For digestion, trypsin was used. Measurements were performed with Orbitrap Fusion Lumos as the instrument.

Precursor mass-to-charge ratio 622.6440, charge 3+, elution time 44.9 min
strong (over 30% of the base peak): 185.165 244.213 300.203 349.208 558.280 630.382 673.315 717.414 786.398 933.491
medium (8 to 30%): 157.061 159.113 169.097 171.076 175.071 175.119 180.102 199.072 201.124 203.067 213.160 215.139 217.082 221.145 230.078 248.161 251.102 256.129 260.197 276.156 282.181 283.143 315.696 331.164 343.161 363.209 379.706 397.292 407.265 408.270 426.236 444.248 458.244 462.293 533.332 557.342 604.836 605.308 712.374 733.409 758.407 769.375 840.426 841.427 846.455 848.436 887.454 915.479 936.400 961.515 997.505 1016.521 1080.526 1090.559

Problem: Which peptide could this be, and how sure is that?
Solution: SDKINDLM[Oxidation]SESPAITTK
Estimated confidence: very strong

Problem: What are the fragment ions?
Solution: {"b6": 673.315, "y7": 717.414, "y9": 933.491, "y6": 630.382, "y3": 349.208, "b5": 558.280, "b7": 786.398, "int SE": 217.082, "y2": 248.161, "y8": 846.455, "b4": 444.248, "y6 2+": 315.696, "y4": 462.293, "b4-H2O": 426.236, "int PA": 169.097, "b3": 331.164, "b7-NH3": 769.375, "y9-H2O 2+": 458.244, "y10": 1080.526, "int IT": 215.139, "int IND": 343.161, "a2": 175.071, "y10-CH4SO": 1016.521, "int ND": 230.078, "y5": 533.332, "int SPA": 256.129, "int SE-H2O": 199.072, "y9-H2O": 915.479, "a7": 758.407, "int PAI": 282.181, "b2": 203.067}

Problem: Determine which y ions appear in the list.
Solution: y2, y3, y4, y5, y6, y7, y8, y9 and y10.

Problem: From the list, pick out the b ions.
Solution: b2, b3, b4, b5, b6 and b7.

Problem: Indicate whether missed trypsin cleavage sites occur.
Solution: The enzyme failed to cut after K3, giving a count of 1.